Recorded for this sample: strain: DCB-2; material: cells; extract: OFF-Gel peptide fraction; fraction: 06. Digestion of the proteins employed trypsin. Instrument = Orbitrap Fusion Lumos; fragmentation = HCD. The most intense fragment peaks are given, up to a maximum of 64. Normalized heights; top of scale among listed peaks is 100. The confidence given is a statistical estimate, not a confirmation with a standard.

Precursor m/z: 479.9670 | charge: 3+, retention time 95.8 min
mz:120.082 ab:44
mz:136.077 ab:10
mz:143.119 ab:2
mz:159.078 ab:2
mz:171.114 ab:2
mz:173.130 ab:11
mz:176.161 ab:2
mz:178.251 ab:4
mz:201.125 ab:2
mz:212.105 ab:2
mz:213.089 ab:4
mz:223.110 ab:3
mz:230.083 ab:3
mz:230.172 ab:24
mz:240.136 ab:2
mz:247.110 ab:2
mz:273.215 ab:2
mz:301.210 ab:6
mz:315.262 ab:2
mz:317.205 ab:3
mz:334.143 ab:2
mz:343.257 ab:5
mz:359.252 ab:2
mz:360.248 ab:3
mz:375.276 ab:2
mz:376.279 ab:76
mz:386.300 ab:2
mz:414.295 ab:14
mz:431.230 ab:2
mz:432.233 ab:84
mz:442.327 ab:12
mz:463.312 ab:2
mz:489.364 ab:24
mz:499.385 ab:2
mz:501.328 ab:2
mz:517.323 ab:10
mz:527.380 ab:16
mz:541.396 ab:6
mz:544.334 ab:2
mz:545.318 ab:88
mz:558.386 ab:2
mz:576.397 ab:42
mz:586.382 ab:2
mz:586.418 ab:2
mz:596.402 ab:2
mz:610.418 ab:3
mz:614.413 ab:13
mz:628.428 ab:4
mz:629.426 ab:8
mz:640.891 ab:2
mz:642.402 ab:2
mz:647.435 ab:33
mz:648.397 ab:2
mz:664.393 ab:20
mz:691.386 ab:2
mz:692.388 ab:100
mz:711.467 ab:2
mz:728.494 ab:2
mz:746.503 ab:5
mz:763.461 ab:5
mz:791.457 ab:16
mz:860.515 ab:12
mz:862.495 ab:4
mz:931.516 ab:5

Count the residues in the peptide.
The peptide is 9 residues long.

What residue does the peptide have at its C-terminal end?
Lysine, i.e. K.

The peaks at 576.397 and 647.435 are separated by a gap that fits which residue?
Peak-to-peak difference 71.038; matches alanine (A), residue mass 71.037.

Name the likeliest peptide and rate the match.
1. [+229.1629]-SDIFVASIK[+229.1629] | 99%

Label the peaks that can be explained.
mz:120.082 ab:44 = immonium F
mz:136.077 ab:10 = n/a
mz:143.119 ab:2 = int VA-CO
mz:159.078 ab:2 = int AS
mz:171.114 ab:2 = int VA
mz:173.130 ab:11 = int SI-CO
mz:176.161 ab:2 = n/a
mz:178.251 ab:4 = n/a
mz:201.125 ab:2 = int SI
mz:212.105 ab:2 = n/a
mz:213.089 ab:4 = n/a
mz:223.110 ab:3 = n/a
mz:230.083 ab:3 = n/a
mz:230.172 ab:24 = tag ion
mz:240.136 ab:2 = n/a
mz:247.110 ab:2 = n/a
mz:273.215 ab:2 = n/a
mz:301.210 ab:6 = n/a
mz:315.262 ab:2 = n/a
mz:317.205 ab:3 = b1
mz:334.143 ab:2 = n/a
mz:343.257 ab:5 = n/a
mz:359.252 ab:2 = y1-NH3
mz:360.248 ab:3 = n/a
mz:375.276 ab:2 = n/a
mz:376.279 ab:76 = y1
mz:386.300 ab:2 = n/a
mz:414.295 ab:14 = n/a
mz:431.230 ab:2 = n/a
mz:432.233 ab:84 = b2
mz:442.327 ab:12 = n/a
mz:463.312 ab:2 = n/a
mz:489.364 ab:24 = y2
mz:499.385 ab:2 = n/a
mz:501.328 ab:2 = n/a
mz:517.323 ab:10 = a3
mz:527.380 ab:16 = n/a
mz:541.396 ab:6 = n/a
mz:544.334 ab:2 = n/a
mz:545.318 ab:88 = b3
mz:558.386 ab:2 = y3-H2O
mz:576.397 ab:42 = y3
mz:586.382 ab:2 = n/a
mz:586.418 ab:2 = n/a
mz:596.402 ab:2 = n/a
mz:610.418 ab:3 = n/a
mz:614.413 ab:13 = n/a
mz:628.428 ab:4 = n/a
mz:629.426 ab:8 = y4-H2O
mz:640.891 ab:2 = n/a
mz:642.402 ab:2 = n/a
mz:647.435 ab:33 = y4
mz:648.397 ab:2 = n/a
mz:664.393 ab:20 = a4
mz:691.386 ab:2 = n/a
mz:692.388 ab:100 = b4
mz:711.467 ab:2 = n/a
mz:728.494 ab:2 = y5-H2O
mz:746.503 ab:5 = y5
mz:763.461 ab:5 = a5
mz:791.457 ab:16 = b5
mz:860.515 ab:12 = n/a
mz:862.495 ab:4 = b6
mz:931.516 ab:5 = b7-H2O

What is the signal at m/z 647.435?
At m/z 647.435 the ion is y4, which denotes the last 4 residues (ASIK), charge 1+.

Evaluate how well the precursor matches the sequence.
Theoretical m/z = 479.9621, thus error = +10.2 ppm.